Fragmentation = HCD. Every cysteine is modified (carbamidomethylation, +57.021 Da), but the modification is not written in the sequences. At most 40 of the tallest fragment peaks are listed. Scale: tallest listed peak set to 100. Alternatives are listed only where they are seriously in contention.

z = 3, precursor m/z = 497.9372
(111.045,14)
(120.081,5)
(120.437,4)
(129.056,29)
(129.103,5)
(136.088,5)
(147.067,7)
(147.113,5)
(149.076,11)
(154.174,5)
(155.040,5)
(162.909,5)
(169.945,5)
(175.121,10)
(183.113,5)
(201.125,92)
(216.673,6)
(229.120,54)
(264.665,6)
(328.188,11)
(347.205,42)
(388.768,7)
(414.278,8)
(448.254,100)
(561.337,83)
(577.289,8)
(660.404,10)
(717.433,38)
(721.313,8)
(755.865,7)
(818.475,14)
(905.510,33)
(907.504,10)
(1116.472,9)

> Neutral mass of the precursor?
M = (m/z − 1.00728) × 3 = 1490.790 Da.

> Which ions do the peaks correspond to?
175.121  y_1
201.125  a_2
229.120  b_2
328.188  b_3
347.205  y_3
448.254  y_4
561.337  y_5
660.404  y_6
717.433  y_7
818.475  y_8
905.510  y_9

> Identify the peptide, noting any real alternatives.
N(deam)LVMQSTGVLTATR (99%)

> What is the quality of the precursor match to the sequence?
Taking 497.9327 as the calculated m/z, the error equals +9.0 ppm.

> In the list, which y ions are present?
y1, y3, y4, y5, y6, y7, y8 and y9.

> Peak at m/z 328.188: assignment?
That's b_3 at m/z 328.188, in other words the first 3 residues (NLV), charge 1+.